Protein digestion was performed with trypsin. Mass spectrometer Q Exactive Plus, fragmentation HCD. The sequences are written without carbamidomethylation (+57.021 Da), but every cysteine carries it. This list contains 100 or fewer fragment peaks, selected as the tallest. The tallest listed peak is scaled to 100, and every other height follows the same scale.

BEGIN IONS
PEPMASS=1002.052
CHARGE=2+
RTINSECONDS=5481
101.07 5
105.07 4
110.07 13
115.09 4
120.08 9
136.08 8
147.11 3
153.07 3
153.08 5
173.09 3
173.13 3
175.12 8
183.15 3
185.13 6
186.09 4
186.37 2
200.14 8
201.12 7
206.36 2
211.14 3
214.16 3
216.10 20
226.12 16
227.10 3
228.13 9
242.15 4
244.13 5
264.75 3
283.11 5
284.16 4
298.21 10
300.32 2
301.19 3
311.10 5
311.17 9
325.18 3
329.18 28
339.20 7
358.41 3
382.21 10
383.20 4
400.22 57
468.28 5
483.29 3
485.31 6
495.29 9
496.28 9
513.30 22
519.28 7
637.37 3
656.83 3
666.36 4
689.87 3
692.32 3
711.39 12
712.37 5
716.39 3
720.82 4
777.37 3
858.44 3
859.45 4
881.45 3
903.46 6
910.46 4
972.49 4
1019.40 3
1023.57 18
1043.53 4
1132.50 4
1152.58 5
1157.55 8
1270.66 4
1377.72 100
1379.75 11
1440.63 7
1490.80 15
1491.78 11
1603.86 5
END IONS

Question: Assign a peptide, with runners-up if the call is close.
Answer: SQLAIIPQEPFLFSGTVR 0.99

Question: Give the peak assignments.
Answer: y1 (175.12) | y5 (519.28) | y6 (666.36) | y9 (1023.57) | y12 (1377.72) | y13 (1490.80) | y14 (1603.86) | b2 (216.10) | b3 (329.18) | b4 (400.22) | b5 (513.30) | b3-H2O (311.17) | b4-H2O (382.21) | b5-H2O (495.29) | b5-NH3 (496.28) | a3 (301.19) | a5 (485.31) | int TV-CO (173.13) | int IP-CO (183.15) | int LA (185.13) | int TV (201.12) | int IP (211.14) | int QL-CO (214.16) | int PQ (226.12) | int EP (227.10) | int QL (242.15) | int LAI (298.21) | int IPQ (339.20) | immonium Q (101.07) | immonium F (120.08)

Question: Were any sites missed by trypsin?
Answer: It has none.

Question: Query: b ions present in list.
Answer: b2, b3, b4 and b5.

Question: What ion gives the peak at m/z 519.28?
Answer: m/z 519.28 = y5; the last 5 residues (SGTVR), charge 1+.